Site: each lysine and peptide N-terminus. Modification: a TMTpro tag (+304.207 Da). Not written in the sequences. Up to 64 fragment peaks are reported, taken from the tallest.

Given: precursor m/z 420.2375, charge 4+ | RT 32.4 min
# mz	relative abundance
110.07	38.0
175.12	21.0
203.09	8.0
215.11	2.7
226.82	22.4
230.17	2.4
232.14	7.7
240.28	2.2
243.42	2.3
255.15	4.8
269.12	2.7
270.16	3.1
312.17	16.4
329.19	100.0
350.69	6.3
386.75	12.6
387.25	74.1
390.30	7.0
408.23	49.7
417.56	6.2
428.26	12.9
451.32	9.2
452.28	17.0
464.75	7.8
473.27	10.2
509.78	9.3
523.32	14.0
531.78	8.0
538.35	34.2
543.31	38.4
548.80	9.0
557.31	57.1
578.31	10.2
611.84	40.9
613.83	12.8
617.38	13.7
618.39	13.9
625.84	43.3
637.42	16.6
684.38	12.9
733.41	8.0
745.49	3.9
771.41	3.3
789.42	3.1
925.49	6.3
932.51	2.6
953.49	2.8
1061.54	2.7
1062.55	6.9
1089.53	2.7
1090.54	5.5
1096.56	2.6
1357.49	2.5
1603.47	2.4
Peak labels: y1 +R at 175.12 | y2 +G at 232.14 | y3 +P at 329.19 | y4 +V at 428.26 | y7 +PAH at 733.41 | y9++ +ER at 509.78 | y10++ +H at 578.31 | y11++ +A at 613.83 | b1 +F at 452.28 | b2 +A at 523.32 | b4 +HE at 789.42 | b5++ +R at 473.27 | b7++ +PA at 557.31 | b8++ +H at 625.84 | b8+++ at 417.56 | y2-NH3 at 215.11 | y3-NH3 at 312.17 | b4-H2O at 771.41 | b5-NH3++ at 464.75 | b7-NH3++ at 548.80 | imm H at 110.07
Top hit: FAHERPAHVPGR (99%)
Modifications: only the fixed ones
Chemical formula: C69[13C]7H117N23[15N]2O18
Monoisotopic mass: 1676.9184 Da
Mass error: +1.5 ppm
Explained intensity: 49%
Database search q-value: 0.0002
Neutral mass: 1676.921 Da
Order taken from the database: P6-A7

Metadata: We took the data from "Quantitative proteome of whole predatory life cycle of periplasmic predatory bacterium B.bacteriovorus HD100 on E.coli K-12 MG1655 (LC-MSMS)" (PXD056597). The biological source of the sample is Bdellovibrio bacteriovorus HD100. Protein cleavage by trypsin. Acquired on Orbitrap Fusion Lumos.